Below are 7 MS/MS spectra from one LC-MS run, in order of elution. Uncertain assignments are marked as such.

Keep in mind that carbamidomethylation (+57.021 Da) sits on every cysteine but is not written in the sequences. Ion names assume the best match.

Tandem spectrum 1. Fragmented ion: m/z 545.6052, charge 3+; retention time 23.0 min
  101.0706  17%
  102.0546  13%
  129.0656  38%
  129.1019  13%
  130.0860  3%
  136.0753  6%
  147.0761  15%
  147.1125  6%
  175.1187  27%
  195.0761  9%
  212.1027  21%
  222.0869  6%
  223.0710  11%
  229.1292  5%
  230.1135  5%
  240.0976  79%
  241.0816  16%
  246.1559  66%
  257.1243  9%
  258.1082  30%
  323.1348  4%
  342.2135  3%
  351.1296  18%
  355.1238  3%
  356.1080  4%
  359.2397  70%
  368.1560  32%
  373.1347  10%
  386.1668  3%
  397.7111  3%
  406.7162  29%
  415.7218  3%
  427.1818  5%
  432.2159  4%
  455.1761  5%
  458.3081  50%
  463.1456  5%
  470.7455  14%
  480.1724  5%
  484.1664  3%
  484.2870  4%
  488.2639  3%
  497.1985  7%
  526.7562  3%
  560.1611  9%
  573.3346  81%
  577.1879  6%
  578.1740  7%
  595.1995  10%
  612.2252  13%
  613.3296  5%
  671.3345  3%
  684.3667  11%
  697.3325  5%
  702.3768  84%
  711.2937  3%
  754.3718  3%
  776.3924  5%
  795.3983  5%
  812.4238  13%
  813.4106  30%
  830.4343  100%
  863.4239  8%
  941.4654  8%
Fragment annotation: y(1) at 147.1125, y(4) at 484.2870, y(5) at 613.3296, y(6) at 776.3924, y(7) at 863.4239, y(7)(2+) at 432.2159, y(12)(2+) at 697.3325, b(2) at 129.0656, b(7) at 671.3345, y(1)-H2O at 129.1019, y(1)-NH3 at 130.0860, b(8)-H2O at 754.3718, a(2) at 101.0706, imm E at 102.0546, imm Y at 136.0753
Matches:
#1 GALKEDGTSYEHSIK (90%)
Matched intensity: 12%; Bonds covered: 8 of 14; Residues whose order the peaks leave open: G1-A2, K4-G7, H12-I14
Another precursor seems to contribute: EQQEDVIAR/2 at m/z 544.27, with y(1) at 175.1187, y(2) at 246.1559, b(2) at 258.1082, y(3) at 359.2397, b(3) at 386.1668, y(4) at 458.3081, y(5) at 573.3346, y(6) at 702.3768, y(7) at 830.4343

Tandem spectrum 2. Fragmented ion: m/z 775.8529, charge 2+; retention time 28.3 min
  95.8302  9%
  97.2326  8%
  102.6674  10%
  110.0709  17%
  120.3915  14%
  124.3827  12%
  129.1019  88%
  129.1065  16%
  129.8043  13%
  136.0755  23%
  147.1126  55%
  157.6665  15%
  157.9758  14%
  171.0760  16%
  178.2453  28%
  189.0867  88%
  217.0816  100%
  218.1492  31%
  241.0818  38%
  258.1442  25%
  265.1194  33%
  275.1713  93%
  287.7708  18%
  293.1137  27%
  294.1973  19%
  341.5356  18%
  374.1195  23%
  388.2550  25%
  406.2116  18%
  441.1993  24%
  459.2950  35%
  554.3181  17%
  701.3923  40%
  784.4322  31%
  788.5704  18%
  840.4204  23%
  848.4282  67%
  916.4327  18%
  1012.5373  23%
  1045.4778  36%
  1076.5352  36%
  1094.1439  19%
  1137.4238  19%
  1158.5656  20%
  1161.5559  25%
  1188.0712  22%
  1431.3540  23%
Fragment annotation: y(1) at 147.1126, y(2) at 218.1492, y(3) at 275.1713, y(4) at 388.2550, y(5) at 459.2950, y(7) at 701.3923, y(8) at 848.4282, y(10) at 1076.5352, b(2) at 217.0816, y(1)-H2O at 129.1019, y(3)-NH3 at 258.1442, y(8)-CH4SO at 784.4322, y(10)-CH4SO at 1012.5373, a(2) at 189.0867, internal-EED at 374.1195
Matches:
#1 SEEEDIM(ox)NQAIGAK (99%)
Matched intensity: 55%; Bonds covered: 9 of 13; Residues whose order the peaks leave open: S1-E2, D5-I6, N8-Q9

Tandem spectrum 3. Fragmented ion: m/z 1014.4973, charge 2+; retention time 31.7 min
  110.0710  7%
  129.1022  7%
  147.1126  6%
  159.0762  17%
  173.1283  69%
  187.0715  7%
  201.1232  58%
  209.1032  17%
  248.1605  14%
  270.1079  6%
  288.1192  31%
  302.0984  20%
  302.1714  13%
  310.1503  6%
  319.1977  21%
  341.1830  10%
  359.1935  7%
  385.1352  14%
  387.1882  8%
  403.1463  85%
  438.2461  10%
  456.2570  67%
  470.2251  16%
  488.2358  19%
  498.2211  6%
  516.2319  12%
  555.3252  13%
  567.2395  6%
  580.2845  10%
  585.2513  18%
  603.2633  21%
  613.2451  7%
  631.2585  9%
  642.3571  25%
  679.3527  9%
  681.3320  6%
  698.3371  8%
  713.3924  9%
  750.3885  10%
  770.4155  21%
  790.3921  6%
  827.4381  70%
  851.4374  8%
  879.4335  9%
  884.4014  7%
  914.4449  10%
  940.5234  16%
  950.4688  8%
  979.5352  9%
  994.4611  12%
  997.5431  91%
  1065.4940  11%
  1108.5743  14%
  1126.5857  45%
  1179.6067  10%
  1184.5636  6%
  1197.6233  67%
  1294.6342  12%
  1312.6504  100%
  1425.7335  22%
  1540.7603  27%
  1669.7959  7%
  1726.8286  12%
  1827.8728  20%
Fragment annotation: y(1) at 147.1126, y(2) at 248.1605, y(3) at 319.1977, y(4) at 456.2570, y(5) at 555.3252, y(6) at 642.3571, y(7) at 713.3924, y(8) at 770.4155, y(9) at 827.4381, y(10) at 940.5234, y(11) at 997.5431, y(12) at 1126.5857, y(13) at 1197.6233, y(14) at 1312.6504, y(15) at 1425.7335, y(16) at 1540.7603, y(17) at 1669.7959, y(18) at 1726.8286, y(19) at 1827.8728, y(19)(2+) at 914.4449, b(2) at 201.1232, b(3) at 302.1714, b(4) at 359.1935, b(5) at 488.2358, b(6) at 603.2633, y(1)-H2O at 129.1022, y(4)-H2O at 438.2461, y(11)-H2O at 979.5352, y(12)-H2O at 1108.5743, y(13)-H2O at 1179.6067, y(14)-H2O at 1294.6342, b(4)-H2O at 341.1830, b(5)-H2O at 470.2251, b(6)-H2O at 585.2513, b(7)-H2O at 698.3371, b(9)-H2O at 884.4014, a(2) at 173.1283, internal-TG at 159.0762, internal-GE at 187.0715, internal-HA at 209.1032, internal-TGE-H2O at 270.1079, internal-TGE at 288.1192, internal-GED at 302.0984, internal-HAT at 310.1503, internal-VTGE at 387.1882, internal-TGED at 403.1463, imm H at 110.0710
Matches:
#1 TVTGEDIDAEGLGGASVHATK (99%)
Matched intensity: 89%; Bonds covered: 19 of 20; Residues whose order the peaks leave open: T1-V2

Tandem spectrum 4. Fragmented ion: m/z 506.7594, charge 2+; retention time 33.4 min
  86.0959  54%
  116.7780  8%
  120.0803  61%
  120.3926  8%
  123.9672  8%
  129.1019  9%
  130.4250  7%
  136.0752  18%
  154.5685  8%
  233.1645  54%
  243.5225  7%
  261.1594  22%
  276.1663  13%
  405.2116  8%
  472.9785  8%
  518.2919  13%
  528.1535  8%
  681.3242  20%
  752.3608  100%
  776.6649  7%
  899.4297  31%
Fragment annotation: y(2) at 261.1594, b(6) at 752.3608, y(1)-H2O at 129.1019, imm F at 120.0803
Matches:
#1 KVFETM(ox)NK (60%)

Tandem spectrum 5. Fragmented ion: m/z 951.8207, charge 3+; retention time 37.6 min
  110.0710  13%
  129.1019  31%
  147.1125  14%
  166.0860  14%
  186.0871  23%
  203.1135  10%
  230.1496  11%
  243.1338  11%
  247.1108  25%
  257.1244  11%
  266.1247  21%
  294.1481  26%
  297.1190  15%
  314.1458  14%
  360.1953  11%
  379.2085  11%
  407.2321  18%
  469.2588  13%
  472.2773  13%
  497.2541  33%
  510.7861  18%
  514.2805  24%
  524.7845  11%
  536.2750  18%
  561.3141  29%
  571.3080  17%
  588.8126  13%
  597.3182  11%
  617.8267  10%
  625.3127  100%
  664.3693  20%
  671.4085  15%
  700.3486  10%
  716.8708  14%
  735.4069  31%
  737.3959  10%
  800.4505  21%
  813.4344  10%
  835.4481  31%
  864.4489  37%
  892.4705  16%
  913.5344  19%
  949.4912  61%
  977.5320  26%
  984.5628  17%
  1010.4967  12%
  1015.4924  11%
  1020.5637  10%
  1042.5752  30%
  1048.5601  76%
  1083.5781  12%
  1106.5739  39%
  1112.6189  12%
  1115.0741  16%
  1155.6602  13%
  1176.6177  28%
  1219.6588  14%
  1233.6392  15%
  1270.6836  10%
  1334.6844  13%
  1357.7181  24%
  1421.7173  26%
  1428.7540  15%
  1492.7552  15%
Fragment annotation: y(1) at 147.1125, y(2) at 294.1481, y(3) at 407.2321, y(4) at 536.2750, y(5) at 664.3693, y(6) at 735.4069, y(7) at 864.4489, y(8) at 977.5320, y(9) at 1106.5739, y(10) at 1219.6588, y(11) at 1334.6844, y(12) at 1421.7173, y(13) at 1492.7552, y(21)(2+) at 1115.0741, b(2) at 247.1108, b(3) at 360.1953, b(4) at 497.2541, b(5) at 625.3127, b(7) at 835.4481, b(8) at 892.4705, b(9) at 949.4912, b(10) at 1048.5601, b(10)(2+) at 524.7845, b(11) at 1176.6177, b(11)(2+) at 588.8126, b(12) at 1233.6392, b(14)(2+) at 716.8708, y(1)-H2O at 129.1019, y(2)-CH4SO at 230.1496, y(4)-CH4SO at 472.2773, y(6)-CH4SO at 671.4085, y(7)-CH4SO at 800.4505, y(8)-CH4SO at 913.5344, y(9)-CH4SO at 1042.5752, y(10)-CH4SO at 1155.6602, y(11)-CH4SO at 1270.6836, y(12)-CH4SO at 1357.7181, y(13)-CH4SO at 1428.7540, b(5)-CH4SO at 561.3141, b(10)-CH4SO at 984.5628, b(11)-CH4SO at 1112.6189, a(4) at 469.2588, a(5) at 597.3182, a(10) at 1020.5637, internal-QG at 186.0871, internal-IE at 243.1338, internal-GQA at 257.1244, internal-HQ at 266.1247, internal-QGQ at 314.1458, internal-IHQ at 379.2085, imm H at 110.0710
Matches:
#1 VM(ox)IHQPLGGVQGQASDIEIEAKEIM(ox)K (99%)
Matched intensity: 87%; Bonds covered: 23 of 25; From protein: ATP-dependent Clp protease proteolytic subunit (clpP, A0A2M8M9X5); Residues whose order the peaks leave open: V1-M2, P6-L7

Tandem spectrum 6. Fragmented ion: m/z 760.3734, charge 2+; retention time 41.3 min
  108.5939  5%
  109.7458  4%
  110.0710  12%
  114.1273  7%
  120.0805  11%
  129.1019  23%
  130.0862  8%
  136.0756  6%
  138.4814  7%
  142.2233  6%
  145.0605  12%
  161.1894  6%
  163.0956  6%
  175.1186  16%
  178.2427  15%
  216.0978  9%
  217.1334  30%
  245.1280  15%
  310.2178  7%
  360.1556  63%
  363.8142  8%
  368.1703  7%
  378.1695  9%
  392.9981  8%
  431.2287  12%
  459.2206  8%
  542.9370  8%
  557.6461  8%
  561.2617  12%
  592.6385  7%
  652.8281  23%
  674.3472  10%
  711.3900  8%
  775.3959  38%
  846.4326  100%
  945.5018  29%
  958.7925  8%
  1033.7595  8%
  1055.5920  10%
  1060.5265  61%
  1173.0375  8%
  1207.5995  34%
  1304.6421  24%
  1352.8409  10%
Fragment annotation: y(1) at 175.1186, y(4) at 561.2617, y(5) at 674.3472, y(6) at 775.3959, y(7) at 846.4326, y(8) at 945.5018, y(9) at 1060.5265, y(10) at 1207.5995, y(11) at 1304.6421, y(11)(2+) at 652.8281, b(2) at 145.0605, b(3) at 216.0978, internal-PF-CO at 217.1334, internal-PF at 245.1280, internal-PFD at 360.1556, internal-PFDV at 459.2206, imm F at 120.0805
Matches:
#1 SGAPFDVATLEQER (99%)
Matched intensity: 68%; Bonds covered: 10 of 13; Residues whose order the peaks leave open: S1-G2, E11-E13

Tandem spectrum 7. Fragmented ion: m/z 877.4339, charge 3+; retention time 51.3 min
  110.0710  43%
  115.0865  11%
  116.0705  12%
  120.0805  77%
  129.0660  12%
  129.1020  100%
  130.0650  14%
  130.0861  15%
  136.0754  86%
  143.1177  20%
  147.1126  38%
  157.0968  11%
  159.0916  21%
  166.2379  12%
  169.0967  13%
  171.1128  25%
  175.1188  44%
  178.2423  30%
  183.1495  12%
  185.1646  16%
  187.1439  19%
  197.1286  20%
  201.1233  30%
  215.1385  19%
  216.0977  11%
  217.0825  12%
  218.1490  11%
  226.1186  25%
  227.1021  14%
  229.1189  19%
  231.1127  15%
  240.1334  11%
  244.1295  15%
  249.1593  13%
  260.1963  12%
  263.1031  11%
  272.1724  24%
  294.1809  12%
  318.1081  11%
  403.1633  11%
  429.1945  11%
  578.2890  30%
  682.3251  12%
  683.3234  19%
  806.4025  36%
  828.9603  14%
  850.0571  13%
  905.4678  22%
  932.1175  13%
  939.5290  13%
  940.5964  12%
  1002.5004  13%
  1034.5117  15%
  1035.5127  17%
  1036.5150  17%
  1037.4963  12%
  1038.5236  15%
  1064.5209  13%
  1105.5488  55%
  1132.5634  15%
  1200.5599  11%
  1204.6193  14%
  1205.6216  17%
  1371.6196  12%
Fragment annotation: y(1) at 175.1188, y(5) at 578.2890, y(7) at 806.4025, y(8) at 905.4678, y(9) at 1034.5117, y(10) at 1105.5488, y(11) at 1204.6193, b(2) at 171.1128, a(2) at 143.1177, imm F at 120.0805, y(9) isotope at 1035.5127, y(9) 2nd isotope at 1036.5150, y(11) isotope at 1205.6216
Matches:
#1 IGNKLFFDESGSMVAEVIDNTTSR (90%)
Matched intensity: 29%; Bonds covered: 8 of 23; Residues whose order the peaks leave open: I1-G2, N3-M13, I18-D19, N20-S23

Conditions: The specimen is from Prevotella intermedia ATCC 25611 = DSM 20706. Recorded for this sample: strain: ATCC 25611; medium: brain-heart infusion and tryptic soy broth with hemin, vitamin K and cysteine; time: 24 h growth. Proteolysis was carried out with trypsin. The instrument in this experiment was Orbitrap Fusion Lumos.